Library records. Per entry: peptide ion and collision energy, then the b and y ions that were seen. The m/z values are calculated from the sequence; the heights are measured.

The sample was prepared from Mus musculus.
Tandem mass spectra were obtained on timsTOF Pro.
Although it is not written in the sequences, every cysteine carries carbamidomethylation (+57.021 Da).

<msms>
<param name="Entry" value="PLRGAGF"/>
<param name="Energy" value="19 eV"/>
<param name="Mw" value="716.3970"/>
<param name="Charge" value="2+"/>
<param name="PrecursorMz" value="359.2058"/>
<mz_values>351.166 367.245 424.267 495.304 507.267 552.325 620.352</mz_values>
<intensity_values>156 226 326 368 497 562 1000</intensity_values>
<ann>"y4" "b3" "b4" "b5" "y5" "b6" "y6"</ann>
</msms>

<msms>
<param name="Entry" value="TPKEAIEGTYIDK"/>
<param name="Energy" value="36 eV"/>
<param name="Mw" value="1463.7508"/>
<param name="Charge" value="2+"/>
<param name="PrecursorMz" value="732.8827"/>
<mz_values>327.203 375.224 456.245 527.282 538.287 639.335 640.366 696.356 769.409 825.399 927.478 938.483 1009.520 1090.542</mz_values>
<intensity_values>571 670 835 1000 604 780 692 275 472 505 286 802 319 483</intensity_values>
<ann>"b3" "y3" "b4" "b5" "y4" "y5" "b6" "y6" "b7" "y7" "b9" "y8" "y9" "b10"</ann>
</msms>

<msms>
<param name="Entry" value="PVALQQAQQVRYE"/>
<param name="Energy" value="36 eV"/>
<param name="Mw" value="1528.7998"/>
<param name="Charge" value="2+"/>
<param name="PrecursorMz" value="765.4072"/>
<mz_values>381.250 467.225 509.308 566.293 637.367 694.352 708.404 822.410 836.462 893.448 964.521 1021.506 1063.589</mz_values>
<intensity_values>832 607 764 236 1000 405 686 371 641 112 573 652 270</intensity_values>
<ann>"b4" "y3" "b5" "y4" "b6" "y5" "b7" "y6" "b8" "y7" "b9" "y8" "b10"</ann>
</msms>

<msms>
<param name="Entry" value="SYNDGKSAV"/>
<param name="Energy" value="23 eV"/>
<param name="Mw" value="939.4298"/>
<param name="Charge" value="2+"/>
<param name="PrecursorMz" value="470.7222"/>
<mz_values>404.250 461.272 480.173 576.299 690.342 752.321 823.358 853.405</mz_values>
<intensity_values>915 634 342 122 1000 476 439 598</intensity_values>
<ann>"y4" "y5" "b4" "y6" "y7" "b7" "b8" "y8"</ann>
</msms>

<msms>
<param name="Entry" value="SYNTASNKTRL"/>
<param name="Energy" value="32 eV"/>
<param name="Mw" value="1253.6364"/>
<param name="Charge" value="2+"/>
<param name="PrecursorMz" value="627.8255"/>
<mz_values>365.146 389.251 466.193 517.346 537.230 624.262 631.389 718.421 789.458 890.505 1004.548</mz_values>
<intensity_values>320 586 422 328 359 586 570 469 633 500 1000</intensity_values>
<ann>"b3" "y3" "b4" "y4" "b5" "b6" "y5" "y6" "y7" "y8" "y9"</ann>
</msms>